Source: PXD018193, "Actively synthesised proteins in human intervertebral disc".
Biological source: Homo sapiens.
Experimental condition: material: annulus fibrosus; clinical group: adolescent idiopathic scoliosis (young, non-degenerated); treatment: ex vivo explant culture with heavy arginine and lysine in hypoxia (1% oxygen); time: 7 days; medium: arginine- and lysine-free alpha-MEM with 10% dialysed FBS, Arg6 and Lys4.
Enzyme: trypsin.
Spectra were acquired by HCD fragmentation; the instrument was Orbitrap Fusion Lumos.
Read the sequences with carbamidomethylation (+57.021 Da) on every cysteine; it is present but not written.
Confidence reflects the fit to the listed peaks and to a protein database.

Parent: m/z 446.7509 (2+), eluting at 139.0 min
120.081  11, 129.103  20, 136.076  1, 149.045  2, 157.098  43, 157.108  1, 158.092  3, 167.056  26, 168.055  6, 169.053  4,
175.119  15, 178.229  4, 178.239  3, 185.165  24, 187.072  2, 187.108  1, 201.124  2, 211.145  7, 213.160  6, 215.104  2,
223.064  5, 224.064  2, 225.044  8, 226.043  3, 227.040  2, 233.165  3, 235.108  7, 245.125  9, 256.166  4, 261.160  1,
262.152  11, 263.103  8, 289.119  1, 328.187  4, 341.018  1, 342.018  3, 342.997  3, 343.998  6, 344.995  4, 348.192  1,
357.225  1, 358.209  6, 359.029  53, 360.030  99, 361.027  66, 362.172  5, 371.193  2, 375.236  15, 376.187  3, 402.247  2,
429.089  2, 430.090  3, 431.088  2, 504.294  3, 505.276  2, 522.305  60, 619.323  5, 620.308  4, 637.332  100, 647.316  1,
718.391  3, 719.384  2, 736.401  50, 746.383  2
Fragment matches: 175.119 is y1 +R, 262.152 is y2 +S, 375.236 is y3 +L, 522.305 is y4 +F, 637.332 is y5 +D, 736.401 is y6 +V, 157.098 is b1 +(carb)-L, 256.166 is b2 +V, 371.193 is b3 +D, 157.108 is y1-H2O, 158.092 is y1-NH3, 245.125 is y2-NH3, 357.225 is y3-H2O, 358.209 is y3-NH3, 504.294 is y4-H2O, 505.276 is y4-NH3, 619.323 is y5-H2O, 620.308 is y5-NH3, 129.103 is a1, 187.108 is int VD-CO, 201.124 is int LS, 215.104 is int VD, 233.165 is int FL-CO, 235.108 is int DF-CO, 261.160 is int FL, 263.103 is int DF, 348.192 is int FLS, 362.172 is int VDF, 376.187 is int DFL, 120.081 is imm F
Top candidate: (carb)-LVDFLSR
Match probability: 90%
Competing matches: nothing close
Modified residues: carbamylation on the N-terminus | Elemental formula: C40H65N11O12 | Theoretical neutral mass: 891.4814 Da | Precursor error: +6.5 ppm | Share of listed intensity explained: 53% | Backbone bonds with an ion: 6 of 6 | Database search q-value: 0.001 | From protein: Collagen alpha-3(VI) chain (COL6A3, P12111) | Protein positions: 2698-2704 | Protein's organism: Homo sapiens | Observed mass: 891.487 Da | Residues whose order the peaks leave open: none